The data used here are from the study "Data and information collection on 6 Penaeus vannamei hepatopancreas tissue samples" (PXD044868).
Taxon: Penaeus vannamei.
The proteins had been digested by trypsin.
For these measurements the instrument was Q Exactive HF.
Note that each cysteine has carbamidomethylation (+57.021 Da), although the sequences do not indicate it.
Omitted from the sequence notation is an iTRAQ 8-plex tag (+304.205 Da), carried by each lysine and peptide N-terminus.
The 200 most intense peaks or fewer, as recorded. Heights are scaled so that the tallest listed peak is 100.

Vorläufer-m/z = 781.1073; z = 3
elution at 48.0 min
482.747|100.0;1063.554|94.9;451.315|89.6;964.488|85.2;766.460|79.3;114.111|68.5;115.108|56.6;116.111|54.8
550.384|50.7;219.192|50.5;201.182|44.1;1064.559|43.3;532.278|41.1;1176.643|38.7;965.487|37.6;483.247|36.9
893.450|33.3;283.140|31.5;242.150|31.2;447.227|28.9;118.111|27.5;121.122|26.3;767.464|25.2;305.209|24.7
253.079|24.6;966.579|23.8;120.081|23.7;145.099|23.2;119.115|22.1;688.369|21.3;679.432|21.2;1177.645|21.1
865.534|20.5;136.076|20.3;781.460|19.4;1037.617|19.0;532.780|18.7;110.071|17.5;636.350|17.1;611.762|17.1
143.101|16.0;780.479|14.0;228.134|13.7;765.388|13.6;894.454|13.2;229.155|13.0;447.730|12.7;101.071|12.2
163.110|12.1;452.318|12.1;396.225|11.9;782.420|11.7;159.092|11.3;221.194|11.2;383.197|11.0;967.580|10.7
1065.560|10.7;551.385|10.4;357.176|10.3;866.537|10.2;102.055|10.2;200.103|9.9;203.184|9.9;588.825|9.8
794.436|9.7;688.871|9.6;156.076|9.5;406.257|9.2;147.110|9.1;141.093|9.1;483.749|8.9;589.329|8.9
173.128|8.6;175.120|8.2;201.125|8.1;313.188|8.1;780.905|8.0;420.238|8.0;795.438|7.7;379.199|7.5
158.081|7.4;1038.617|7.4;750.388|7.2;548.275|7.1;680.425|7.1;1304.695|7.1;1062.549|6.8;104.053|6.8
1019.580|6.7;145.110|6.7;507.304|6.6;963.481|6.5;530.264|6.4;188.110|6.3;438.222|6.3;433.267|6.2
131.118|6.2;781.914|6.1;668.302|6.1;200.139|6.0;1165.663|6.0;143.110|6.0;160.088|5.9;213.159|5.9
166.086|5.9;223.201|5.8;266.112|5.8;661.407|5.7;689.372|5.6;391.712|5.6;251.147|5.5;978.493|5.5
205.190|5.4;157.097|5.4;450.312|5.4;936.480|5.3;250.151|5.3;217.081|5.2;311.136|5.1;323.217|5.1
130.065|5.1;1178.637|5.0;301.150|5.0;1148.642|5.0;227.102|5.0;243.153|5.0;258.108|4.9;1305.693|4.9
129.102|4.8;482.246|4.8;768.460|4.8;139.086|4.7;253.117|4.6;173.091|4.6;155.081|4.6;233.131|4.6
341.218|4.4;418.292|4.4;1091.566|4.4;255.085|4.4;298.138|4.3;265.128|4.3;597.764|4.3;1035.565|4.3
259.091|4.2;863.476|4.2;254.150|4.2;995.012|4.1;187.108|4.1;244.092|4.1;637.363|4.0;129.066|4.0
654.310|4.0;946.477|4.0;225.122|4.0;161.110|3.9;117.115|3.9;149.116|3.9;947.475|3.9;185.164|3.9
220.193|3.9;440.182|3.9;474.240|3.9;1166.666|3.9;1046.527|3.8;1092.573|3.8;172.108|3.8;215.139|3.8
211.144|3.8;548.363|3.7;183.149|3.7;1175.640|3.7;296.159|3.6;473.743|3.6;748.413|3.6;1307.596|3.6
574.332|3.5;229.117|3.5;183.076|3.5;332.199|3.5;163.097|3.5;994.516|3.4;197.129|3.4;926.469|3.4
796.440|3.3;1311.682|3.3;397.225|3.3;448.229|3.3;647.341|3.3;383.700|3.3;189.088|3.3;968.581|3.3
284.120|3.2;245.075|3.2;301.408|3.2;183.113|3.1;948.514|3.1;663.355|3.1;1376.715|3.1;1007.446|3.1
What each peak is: 101.071 immonium Q, 102.055 immonium E, 114.111 tag reporter, 115.108 tag reporter, 116.111 tag reporter, 117.115 tag reporter, 118.111 tag reporter, 119.115 tag reporter, 121.122 tag reporter, 283.140 int(QAT-H2O), 301.150 int(QAT), 305.209 cleaved tag, 313.188 int(LQA), 341.218 int(VLQ), 406.257 b1, 433.267 y5++, 451.315 y1, 452.318 y1 isotope, 507.304 b2, 550.384 y2, 551.385 y2 isotope, 574.332 y8-H2O++, 636.350 b3, 661.407 y3-H2O, 679.432 y3, 765.388 b4, 766.460 y4, 767.464 y4 isotope, 865.534 y5, 866.537 y5 isotope, 893.450 b5, 894.454 b5 isotope, 946.477 b6-H2O, 947.475 b6-H2O isotope, 964.488 b6, 965.487 b6 isotope, 966.579 y6, 967.580 y6 isotope, 968.581 y6 2nd isotope, 1035.565 a7, 1037.617 y7, 1038.617 y7 isotope, 1046.527 b7-NH3, 1063.554 b7, 1064.559 b7 isotope, 1065.560 b7 2nd isotope, 1148.642 y8-NH3, 1165.663 y8, 1166.666 y8 isotope, 1176.643 b8, 1177.645 b8 isotope, 1304.695 b9, 1305.693 b9 isotope
Best hit: TTEEQAVLQATVSEVK, near certain
Chemical formula: C87[13C]14H173N25[15N]2O35 | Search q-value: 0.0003 | From protein: Nesprin-1 (C7M84_018369, A0A3R7PEV2) | Protein's organism: Penaeus vannamei | Residues whose order the peaks leave open: none